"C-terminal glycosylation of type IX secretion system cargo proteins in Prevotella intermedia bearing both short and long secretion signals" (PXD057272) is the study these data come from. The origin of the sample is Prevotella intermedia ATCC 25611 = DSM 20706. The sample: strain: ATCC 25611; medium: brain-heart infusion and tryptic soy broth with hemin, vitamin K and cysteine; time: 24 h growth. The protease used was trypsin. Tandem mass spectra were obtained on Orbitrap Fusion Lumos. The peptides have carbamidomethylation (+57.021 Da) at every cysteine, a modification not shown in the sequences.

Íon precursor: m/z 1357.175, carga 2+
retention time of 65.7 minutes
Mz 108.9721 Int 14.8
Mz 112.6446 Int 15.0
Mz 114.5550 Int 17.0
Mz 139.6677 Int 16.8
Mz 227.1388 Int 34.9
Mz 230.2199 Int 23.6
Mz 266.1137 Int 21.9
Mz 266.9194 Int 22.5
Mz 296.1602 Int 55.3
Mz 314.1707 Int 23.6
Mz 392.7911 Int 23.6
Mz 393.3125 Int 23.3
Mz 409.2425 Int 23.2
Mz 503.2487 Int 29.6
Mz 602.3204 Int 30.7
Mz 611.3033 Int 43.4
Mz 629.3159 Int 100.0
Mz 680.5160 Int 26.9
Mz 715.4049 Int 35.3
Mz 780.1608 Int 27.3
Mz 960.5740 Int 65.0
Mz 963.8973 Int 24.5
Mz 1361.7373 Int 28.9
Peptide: [Delta:H(2)C(2)]-VTSLSDISM[Oxidation]FTEGEDVPLYEVLVK (prob. 40%)
Peak assignments:
960.5740  y8
227.1388  b2
314.1707  b3
629.3159  b6
296.1602  b3-H2O
409.2425  b4-H2O
611.3033  b6-H2O
503.2487  int. PLYE
602.3204  int. PLYEV
715.4049  int. PLYEVL